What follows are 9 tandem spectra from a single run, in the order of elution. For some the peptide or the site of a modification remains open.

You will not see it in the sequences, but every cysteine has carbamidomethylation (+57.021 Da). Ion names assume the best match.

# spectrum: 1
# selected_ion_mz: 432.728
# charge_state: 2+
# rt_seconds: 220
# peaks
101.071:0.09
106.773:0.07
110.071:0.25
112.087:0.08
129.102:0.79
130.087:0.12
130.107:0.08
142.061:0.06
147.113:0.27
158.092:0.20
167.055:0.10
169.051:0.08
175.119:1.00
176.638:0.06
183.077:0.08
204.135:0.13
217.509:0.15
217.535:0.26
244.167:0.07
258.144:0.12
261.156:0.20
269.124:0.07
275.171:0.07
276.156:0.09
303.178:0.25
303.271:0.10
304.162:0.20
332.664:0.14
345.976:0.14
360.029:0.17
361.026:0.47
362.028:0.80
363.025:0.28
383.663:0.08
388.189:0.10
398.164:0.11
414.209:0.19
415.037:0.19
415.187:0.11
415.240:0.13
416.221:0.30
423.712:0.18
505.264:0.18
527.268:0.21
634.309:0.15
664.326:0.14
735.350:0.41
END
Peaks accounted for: -
Peptide matches: no peptide assigned

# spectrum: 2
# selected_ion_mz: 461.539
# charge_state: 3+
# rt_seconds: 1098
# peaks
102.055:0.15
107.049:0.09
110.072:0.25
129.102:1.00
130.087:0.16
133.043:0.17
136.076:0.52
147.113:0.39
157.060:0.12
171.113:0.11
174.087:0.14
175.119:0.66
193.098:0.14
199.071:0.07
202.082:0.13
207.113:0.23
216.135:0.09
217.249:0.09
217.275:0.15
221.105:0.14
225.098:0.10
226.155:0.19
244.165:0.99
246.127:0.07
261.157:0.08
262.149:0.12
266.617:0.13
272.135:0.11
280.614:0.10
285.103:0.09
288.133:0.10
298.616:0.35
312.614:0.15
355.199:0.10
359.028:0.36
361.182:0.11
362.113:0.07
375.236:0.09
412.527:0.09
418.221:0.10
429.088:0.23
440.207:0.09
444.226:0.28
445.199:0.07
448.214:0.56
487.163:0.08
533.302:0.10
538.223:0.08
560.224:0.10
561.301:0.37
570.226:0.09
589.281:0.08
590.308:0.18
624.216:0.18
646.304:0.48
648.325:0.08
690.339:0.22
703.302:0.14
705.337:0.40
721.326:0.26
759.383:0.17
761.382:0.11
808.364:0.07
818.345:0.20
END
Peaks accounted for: 102.06 [imm. E], 110.07 [imm. H], 129.10 [y1-H2O], 130.09 [y1-NH3], 147.11 [y1], 221.11 [b2-CH4SO], 226.16 [y2-H2O], 244.17 [y2], 285.10 [b2], 312.61 [b5++], 355.20 [y3-H2O], 412.53 [y11+++], 440.21 [y8-NH3++], 487.16 [b4], 560.22 [b5-CH4SO], 570.23 [b10++], 589.28 [y5], 624.22 [b5], 646.30 [y6], 759.38 [y7]
Peptide matches:
1. M(ox)HDSHLGSEEPK (99%)

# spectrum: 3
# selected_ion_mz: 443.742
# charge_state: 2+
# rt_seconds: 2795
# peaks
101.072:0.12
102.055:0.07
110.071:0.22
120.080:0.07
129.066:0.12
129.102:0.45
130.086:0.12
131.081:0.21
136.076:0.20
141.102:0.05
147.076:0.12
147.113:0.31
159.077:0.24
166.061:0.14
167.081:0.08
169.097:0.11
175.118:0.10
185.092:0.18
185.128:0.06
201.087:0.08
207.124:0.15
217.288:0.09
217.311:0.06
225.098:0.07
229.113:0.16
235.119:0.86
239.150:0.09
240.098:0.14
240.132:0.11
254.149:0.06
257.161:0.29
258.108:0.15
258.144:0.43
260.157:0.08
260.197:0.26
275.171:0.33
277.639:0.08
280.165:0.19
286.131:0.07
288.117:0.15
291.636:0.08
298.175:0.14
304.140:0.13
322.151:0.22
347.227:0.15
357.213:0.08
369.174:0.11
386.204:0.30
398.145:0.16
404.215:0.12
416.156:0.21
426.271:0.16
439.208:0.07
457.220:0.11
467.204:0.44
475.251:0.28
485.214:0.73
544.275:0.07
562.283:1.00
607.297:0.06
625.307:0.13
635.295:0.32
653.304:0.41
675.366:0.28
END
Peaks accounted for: -
Peptide matches: no confident match
Some peaks fit a peptide that may have been co-isolated: PHSYPALSAEQK (3+, m/z 443.23): 147.11 [y1], 235.12 [b2], 275.17 [y2], 322.15 [b3], 404.22 [y3], 475.25 [y4], 485.21 [b4], 562.28 [y5], 653.30 [b6], 675.37 [y6]

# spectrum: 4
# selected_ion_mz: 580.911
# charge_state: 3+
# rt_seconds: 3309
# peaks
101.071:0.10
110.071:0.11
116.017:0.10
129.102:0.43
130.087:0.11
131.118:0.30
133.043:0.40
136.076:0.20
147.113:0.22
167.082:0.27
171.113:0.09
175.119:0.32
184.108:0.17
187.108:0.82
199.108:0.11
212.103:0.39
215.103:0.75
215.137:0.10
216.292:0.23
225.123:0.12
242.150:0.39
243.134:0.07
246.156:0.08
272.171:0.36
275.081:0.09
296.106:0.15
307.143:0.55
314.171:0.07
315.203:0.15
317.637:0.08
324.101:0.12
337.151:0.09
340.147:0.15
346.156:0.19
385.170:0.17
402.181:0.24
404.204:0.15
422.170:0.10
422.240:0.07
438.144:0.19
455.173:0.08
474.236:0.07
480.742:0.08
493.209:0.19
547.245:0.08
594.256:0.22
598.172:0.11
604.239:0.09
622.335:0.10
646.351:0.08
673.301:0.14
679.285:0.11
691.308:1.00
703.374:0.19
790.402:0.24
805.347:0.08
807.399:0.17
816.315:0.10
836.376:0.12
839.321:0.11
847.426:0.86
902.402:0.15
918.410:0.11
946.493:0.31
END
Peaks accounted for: -
Peptide matches: no reliable match

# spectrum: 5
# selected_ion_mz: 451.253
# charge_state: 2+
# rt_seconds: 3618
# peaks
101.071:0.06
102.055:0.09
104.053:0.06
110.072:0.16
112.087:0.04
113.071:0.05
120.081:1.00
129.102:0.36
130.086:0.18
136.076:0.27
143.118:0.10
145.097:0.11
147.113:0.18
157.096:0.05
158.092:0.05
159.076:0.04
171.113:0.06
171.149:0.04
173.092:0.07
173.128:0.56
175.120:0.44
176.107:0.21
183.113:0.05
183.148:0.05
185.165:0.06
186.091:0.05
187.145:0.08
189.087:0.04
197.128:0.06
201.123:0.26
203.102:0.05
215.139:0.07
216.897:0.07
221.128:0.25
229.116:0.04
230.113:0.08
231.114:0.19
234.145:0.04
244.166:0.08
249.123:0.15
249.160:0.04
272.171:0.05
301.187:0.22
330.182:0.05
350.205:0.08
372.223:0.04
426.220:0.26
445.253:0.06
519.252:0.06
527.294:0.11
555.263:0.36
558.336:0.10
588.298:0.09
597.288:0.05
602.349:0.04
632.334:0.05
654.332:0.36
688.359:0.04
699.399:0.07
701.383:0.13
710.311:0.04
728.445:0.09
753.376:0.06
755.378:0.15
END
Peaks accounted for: 102.06 [imm. E], 129.10 [y1-H2O], 130.09 [y1-NH3], 147.11 [y1], 173.13 [a2], 183.11 [b2-H2O], 201.12 [b2], 301.19 [y3], 372.22 [y4], 588.30 [y6], 701.38 [y7]
Peptide matches:
1. SILSEAPGK (80%)

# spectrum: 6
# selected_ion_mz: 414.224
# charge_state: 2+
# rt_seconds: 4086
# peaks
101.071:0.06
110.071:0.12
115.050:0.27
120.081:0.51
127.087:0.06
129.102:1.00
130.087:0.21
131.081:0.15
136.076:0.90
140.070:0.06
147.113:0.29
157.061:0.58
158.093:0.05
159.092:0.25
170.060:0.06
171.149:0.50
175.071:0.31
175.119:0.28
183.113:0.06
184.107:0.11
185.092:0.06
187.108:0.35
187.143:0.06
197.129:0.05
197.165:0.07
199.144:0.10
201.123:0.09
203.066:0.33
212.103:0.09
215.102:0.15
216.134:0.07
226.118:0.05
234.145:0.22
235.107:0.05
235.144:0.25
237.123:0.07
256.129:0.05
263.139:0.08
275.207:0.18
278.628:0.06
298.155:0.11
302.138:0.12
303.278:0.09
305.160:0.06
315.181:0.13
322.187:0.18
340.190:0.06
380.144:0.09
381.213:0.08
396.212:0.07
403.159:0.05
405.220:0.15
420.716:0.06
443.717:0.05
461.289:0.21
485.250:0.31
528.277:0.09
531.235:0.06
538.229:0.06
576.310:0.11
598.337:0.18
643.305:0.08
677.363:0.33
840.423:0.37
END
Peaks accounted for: -
Peptide matches: not identified

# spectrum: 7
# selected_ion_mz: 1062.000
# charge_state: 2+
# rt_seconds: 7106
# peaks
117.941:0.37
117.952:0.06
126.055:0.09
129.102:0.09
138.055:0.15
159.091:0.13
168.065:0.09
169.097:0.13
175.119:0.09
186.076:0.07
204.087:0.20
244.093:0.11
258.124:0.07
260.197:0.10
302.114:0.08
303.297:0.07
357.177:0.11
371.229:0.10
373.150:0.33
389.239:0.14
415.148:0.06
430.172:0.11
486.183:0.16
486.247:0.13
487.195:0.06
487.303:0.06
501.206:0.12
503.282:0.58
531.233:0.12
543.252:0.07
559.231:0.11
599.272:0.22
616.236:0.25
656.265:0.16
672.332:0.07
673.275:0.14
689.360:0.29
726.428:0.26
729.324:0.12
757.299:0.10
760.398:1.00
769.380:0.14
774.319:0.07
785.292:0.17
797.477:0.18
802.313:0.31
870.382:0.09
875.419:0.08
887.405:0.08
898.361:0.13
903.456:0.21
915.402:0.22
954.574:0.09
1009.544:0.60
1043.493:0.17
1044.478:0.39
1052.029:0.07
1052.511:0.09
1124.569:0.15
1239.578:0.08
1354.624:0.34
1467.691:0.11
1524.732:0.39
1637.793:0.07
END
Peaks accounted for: -
Peptide matches: not identified

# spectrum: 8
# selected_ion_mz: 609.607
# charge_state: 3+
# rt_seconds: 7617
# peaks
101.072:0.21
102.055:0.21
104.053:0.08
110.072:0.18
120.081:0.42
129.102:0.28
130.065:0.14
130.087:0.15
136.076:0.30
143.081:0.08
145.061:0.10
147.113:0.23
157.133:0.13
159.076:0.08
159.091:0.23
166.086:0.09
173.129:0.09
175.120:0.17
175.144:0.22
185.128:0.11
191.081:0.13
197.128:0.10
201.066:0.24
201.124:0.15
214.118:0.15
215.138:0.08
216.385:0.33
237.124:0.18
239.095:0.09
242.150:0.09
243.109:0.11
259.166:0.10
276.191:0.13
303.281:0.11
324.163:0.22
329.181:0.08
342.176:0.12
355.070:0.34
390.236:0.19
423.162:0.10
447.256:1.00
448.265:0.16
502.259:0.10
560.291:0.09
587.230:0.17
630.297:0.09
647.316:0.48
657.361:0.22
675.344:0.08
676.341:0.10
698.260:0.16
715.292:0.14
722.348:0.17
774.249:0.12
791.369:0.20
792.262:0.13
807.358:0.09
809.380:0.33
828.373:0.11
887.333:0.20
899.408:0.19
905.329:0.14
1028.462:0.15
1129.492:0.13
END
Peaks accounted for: -
Peptide matches: no peptide assigned

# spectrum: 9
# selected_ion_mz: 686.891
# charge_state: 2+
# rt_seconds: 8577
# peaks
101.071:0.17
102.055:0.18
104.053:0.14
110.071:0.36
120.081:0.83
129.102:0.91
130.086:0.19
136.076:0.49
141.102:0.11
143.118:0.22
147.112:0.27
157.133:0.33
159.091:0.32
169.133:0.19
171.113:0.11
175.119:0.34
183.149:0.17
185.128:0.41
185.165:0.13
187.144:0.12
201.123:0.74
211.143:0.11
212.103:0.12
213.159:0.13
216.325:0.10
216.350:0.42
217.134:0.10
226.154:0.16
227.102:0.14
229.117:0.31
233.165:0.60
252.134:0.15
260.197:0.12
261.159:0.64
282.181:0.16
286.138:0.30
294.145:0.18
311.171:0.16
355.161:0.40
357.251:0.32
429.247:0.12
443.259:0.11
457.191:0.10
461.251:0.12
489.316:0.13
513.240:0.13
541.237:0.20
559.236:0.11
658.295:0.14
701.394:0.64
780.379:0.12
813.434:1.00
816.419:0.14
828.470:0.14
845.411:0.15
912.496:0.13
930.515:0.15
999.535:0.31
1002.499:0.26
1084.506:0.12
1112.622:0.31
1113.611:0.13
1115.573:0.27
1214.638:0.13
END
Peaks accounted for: 102.06 [imm. E], 120.08 [imm. F], 129.10 [y1-H2O], 130.09 [y1-NH3], 147.11 [y1], 233.17 [a2], 260.20 [y2], 261.16 [b2], 357.25 [y3], 457.19 [internal-PTEE], 813.43 [y7], 912.50 [y8], 999.54 [y9], 1112.62 [y10]
Peptide matches:
1. LFLSVPTEEPLK (95%)

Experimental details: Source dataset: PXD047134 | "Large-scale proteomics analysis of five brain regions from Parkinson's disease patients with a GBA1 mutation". Source organism: Homo sapiens. Recorded for this sample: material: brain tissue; clinical group: idiopathic Parkinson's disease. The peptides come from proteins digested with trypsin. Spectra were recorded on Q Exactive HF using HCD fragmentation.